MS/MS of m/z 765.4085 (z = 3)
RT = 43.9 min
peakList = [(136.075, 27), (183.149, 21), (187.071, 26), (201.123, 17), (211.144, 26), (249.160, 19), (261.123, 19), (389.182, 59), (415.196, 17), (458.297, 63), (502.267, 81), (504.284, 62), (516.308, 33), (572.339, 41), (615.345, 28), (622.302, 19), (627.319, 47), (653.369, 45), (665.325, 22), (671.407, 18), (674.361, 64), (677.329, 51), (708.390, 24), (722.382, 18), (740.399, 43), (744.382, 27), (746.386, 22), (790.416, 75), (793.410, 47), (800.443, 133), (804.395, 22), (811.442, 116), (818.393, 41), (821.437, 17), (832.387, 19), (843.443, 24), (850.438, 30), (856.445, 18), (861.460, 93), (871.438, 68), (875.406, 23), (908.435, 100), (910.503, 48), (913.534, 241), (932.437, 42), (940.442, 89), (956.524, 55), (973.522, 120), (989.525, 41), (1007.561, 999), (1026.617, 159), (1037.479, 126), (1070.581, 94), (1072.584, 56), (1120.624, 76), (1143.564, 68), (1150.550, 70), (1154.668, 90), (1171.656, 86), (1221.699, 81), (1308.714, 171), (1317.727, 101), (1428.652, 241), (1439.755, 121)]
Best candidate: GEVGQALSLMSTIPVASHGQLAK
ID confidence: very likely, 90%
Competing matches: none found
Modified residues: none
Calculated monoisotopic mass: 2293.2100 Da
Precursor mass error: -2.8 ppm
Intensity explained: 38%
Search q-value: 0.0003
Protein match: RNA polymerase II-associated protein 3 (PPAR00522_LOCUS19014, A0A7S0VJ50)
Measured neutral mass: 2293.204 Da
Assigned peaks:
b2: 187.071
y2-NH3: 201.123
y10(2+): 504.284
y5: 516.308
y6: 653.369
y7-H2O: 722.382
y7: 740.399
y8: 811.442
y9: 910.503
y10: 1007.561
y11: 1120.624
y12: 1221.699
y13: 1308.714
y14: 1439.755

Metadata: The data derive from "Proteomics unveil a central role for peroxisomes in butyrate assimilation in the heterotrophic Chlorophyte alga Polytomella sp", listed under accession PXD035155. In terms of species, the sample is from Polytomella sp. SAG 198.80. The sample: strain: SAG 198.80; material: cells; medium: HBP medium with butyrate (1 gC/L); time: exponential growth phase. Proteolysis: trypsin. The data come from Q Exactive HF.